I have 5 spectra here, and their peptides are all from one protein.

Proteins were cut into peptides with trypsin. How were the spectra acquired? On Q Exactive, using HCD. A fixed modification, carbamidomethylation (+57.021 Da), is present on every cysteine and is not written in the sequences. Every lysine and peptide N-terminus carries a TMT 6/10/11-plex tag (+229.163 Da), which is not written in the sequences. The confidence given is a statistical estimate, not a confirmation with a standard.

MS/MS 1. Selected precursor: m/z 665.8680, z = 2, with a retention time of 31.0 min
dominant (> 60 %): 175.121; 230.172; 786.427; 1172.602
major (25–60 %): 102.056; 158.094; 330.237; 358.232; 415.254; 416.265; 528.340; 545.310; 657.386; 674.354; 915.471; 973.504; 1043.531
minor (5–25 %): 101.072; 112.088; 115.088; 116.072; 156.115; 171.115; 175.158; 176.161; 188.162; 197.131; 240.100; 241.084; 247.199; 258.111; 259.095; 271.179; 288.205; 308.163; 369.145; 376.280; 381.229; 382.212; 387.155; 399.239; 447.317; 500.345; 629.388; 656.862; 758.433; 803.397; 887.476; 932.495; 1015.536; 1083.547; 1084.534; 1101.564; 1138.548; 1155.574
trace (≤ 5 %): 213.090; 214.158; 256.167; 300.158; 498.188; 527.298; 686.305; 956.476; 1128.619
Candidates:
1. QGLEEEQLR 99%
Marked peaks:
- 175.12: y1
- 288.21: y2
- 416.27: y3
- 545.31: y4
- 674.35: y5
- 803.40: y6
- 973.50: y8
- 358.23: b1
- 415.25: b2
- 528.34: b3
- 657.39: b4
- 786.43: b5
- 915.47: b6
- 1043.53: b7
- 158.09: y1-NH3
- 271.18: y2-NH3
- 399.24: y3-NH3
- 527.30: y4-H2O
- 956.48: y8-NH3
- 330.24: a1
- 500.35: a3
- 629.39: a4
- 758.43: a5
- 887.48: a6
- 1015.54: a7
- 656.86: p-H2O++
- 171.12: internal GL
- 240.10: internal EQ-H2O
- 241.08: internal EE-H2O
- 258.11: internal EQ
- 259.10: internal EE
- 300.16: internal GLE
- 369.15: internal EEQ-H2O
- 387.16: internal EEQ
- 101.07: imm(Q)
- 102.06: imm(E)
- 112.09: imm(R-NH3)
- 230.17: whole tag

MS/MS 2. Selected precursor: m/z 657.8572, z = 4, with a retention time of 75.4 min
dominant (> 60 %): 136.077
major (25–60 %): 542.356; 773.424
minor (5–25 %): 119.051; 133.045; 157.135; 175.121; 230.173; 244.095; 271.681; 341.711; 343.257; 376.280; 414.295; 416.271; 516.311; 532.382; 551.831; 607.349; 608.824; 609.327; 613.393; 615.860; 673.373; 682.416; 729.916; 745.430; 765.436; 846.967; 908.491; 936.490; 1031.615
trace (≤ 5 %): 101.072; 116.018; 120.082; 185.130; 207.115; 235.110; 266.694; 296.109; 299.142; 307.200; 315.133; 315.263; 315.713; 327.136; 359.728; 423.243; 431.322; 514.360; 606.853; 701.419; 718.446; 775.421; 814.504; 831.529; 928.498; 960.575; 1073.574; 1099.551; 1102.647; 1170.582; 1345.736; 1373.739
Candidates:
1. IAQACYYALDQAAELGEKR 99%
Marked peaks:
- 175.12: y1
- 532.38: y2
- 266.69: y2++
- 718.45: y4
- 359.73: y4++
- 831.53: y5
- 416.27: y5++
- 960.58: y6
- 1031.62: y7
- 516.31: y7++
- 1102.65: y8
- 551.83: y8++
- 615.86: y9++
- 1345.74: y10
- 673.37: y10++
- 729.92: y11++
- 765.44: y12++
- 846.97: y13++
- 928.50: y14++
- 343.26: b1
- 414.30: b2
- 542.36: b3
- 613.39: b4
- 773.42: b5
- 936.49: b6
- 1099.55: b7
- 1170.58: b8
- 701.42: y4-NH3
- 814.50: y5-NH3
- 606.85: y9-H2O++
- 607.35: y9-NH3++
- 315.26: a1
- 514.36: a3
- 745.43: a5
- 908.49: a6
- 157.14: internal AL-CO
- 185.13: internal AL
- 207.12: internal YA-CO
- 235.11: internal YA
- 244.10: internal DQ
- 299.14: internal YY-CO
- 315.13: internal DQA
- 327.14: internal YY
- 101.07: imm(Q)
- 133.05: imm(C(cam))
- 136.08: imm(Y)
- 230.17: whole tag

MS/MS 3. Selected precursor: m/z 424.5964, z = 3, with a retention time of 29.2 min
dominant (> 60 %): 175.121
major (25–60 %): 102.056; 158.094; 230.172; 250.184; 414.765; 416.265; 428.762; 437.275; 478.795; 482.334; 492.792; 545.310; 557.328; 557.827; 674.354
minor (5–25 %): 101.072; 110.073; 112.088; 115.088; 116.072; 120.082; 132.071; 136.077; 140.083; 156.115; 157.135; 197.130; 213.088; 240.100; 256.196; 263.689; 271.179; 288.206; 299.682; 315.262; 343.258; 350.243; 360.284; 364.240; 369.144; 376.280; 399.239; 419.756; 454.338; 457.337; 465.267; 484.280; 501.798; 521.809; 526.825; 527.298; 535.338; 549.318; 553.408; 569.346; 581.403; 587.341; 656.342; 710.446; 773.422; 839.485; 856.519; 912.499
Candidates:
1. LRVEEQLR 99%
Marked peaks:
- 175.12: y1
- 288.21: y2
- 416.27: y3
- 545.31: y4
- 674.35: y5
- 773.42: y6
- 465.27: y7++
- 343.26: b1
- 250.18: b2++
- 364.24: b4++
- 856.52: b5
- 428.76: b5++
- 492.79: b6++
- 158.09: y1-NH3
- 271.18: y2-NH3
- 399.24: y3-NH3
- 527.30: y4-H2O
- 656.34: y5-H2O
- 912.50: y7-NH3
- 482.33: b2-NH3
- 581.40: b3-NH3
- 710.45: b4-NH3
- 839.49: b5-NH3
- 419.76: b5-H2O++
- 484.28: b6-NH3++
- 315.26: a1
- 101.07: imm(Q)
- 102.06: imm(E)
- 112.09: imm(R-NH3)
- 230.17: whole tag

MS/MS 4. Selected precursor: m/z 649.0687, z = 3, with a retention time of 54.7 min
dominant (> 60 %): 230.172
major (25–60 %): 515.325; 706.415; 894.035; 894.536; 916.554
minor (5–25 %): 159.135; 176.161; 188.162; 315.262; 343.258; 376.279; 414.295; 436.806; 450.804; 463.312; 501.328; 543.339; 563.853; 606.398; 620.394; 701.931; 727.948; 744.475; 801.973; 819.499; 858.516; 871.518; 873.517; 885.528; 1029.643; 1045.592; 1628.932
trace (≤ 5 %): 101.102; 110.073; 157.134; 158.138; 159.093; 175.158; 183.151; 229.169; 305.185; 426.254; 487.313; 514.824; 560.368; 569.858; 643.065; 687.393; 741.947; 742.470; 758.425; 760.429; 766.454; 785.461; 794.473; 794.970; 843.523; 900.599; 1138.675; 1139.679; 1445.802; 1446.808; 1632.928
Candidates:
1. LAEKEPLGWSK 99%
Marked peaks:
- 376.28: y1
- 463.31: y2
- 706.42: y4
- 819.50: y5
- 916.55: y6
- 1045.59: y7
- 701.93: y8++
- 766.45: y9++
- 801.97: y10++
- 343.26: b1
- 414.30: b2
- 543.34: b3
- 900.60: b4
- 450.80: b4++
- 1029.64: b5
- 515.33: b5++
- 563.85: b6++
- 620.39: b7++
- 741.95: b9++
- 785.46: b10++
- 315.26: a1
- 643.07: p-H2O+++
- 487.31: internal EK
- 687.39: internal AEKE
- 159.09: imm(W)
- 230.17: whole tag

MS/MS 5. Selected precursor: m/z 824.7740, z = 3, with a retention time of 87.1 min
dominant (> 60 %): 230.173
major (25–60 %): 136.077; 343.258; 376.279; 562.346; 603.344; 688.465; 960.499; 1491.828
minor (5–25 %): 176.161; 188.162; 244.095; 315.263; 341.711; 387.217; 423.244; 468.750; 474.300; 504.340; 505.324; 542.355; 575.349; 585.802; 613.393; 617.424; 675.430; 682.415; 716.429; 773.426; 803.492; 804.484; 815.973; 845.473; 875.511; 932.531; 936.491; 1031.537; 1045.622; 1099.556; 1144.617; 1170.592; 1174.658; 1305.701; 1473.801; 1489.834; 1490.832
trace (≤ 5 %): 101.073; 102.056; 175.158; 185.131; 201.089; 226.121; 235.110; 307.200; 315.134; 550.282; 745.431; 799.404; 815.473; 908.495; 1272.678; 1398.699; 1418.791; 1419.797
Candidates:
1. IAQACYYALDQAAELGEK 99%
Marked peaks:
- 376.28: y1
- 505.32: y2
- 562.35: y3
- 675.43: y4
- 875.51: y6
- 343.26: b1
- 542.36: b3
- 613.39: b4
- 773.43: b5
- 936.49: b6
- 1099.56: b7
- 1170.59: b8
- 1398.70: b10
- 315.26: a1
- 745.43: a5
- 908.50: a6
- 315.13: internal DQA
- 101.07: imm(Q)
- 102.06: imm(E)
- 136.08: imm(Y)
- 230.17: whole tag
Apparently also in the isolation window: LMELEDALQK (2+, m/z 824.48): b2 474.30, y2 504.34, b3 603.34, y3 617.42, y4 688.47, b4 716.43, y5 803.49, b5 845.47, y6 932.53, b6 960.50, b7 1031.54, y7 1045.62, b8 1144.62, y8 1174.66, b9 1272.68, y9 1305.70

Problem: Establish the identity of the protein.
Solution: Trichohyalin (Tchh, A0A0B4J1F9, Mus musculus).